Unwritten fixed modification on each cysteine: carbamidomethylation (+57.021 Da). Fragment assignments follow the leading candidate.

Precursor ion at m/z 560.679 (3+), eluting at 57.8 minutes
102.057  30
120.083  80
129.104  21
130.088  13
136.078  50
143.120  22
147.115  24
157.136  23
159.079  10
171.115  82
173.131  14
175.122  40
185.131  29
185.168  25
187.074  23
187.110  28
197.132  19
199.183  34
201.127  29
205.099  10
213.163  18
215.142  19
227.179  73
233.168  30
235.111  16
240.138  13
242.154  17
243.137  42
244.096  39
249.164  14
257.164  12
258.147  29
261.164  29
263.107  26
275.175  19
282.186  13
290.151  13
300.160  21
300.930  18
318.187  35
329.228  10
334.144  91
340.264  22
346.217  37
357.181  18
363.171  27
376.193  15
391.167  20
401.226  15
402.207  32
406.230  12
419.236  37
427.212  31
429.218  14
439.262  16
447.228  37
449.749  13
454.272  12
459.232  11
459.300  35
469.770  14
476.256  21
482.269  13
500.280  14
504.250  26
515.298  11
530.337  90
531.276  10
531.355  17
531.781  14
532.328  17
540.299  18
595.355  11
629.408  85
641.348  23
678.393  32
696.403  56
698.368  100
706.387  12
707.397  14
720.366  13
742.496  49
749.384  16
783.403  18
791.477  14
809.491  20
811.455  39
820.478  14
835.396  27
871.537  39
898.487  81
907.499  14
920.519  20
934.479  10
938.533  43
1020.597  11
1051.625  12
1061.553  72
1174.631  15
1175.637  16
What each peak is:
ion	m/z
y1 +K	147.115
y2 +Q	275.175
y3 +A	346.217
y4 +L	459.300
y5 +A	530.337
y6 +V	629.408
y7 +I	742.496
y8 +E	871.537
b2 +EK	258.147
b4 +IE	500.280
b6 +PV	696.403
b7 +I	809.491
b8 +E	938.533
b8 2+	469.770
b9 +I	1051.625
y1-H2O	129.104
y1-NH3	130.088
y2-H2O	257.164
b2-H2O	240.138
b4-H2O	482.269
b6-H2O	678.393
b7-H2O	791.477
b8-H2O	920.519
a1	102.057
int. IEPV	439.262
Call: EKIEPVIEIVALAQK, 99%
Elemental formula: C77H134N18O23; Calculated mass: 1678.9869 Da; Intensity explained: 27%; Bond coverage: 11 of 14; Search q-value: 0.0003; Taxon: Brochothrix thermosphacta; Precursor neutral mass: 1679.015 Da; Order not fixed by the main ion series: E1-K2, I3-E4, P5-V6
Likely also present: IGADFLYSLGTLHDR [z=3] - b2 171.115, y1 175.122, b3 242.154, y2 290.151, b4 357.181, y3 427.212, b5 504.250, y4 540.299, y5 641.348, y6 698.368, y7 811.455, y8 898.487, y9 1061.553

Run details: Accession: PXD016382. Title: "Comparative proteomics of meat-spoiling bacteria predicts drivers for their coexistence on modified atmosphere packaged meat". Cleavage enzyme: trypsin. Precursors were fragmented using HCD; instrument: Q Exactive HF-X.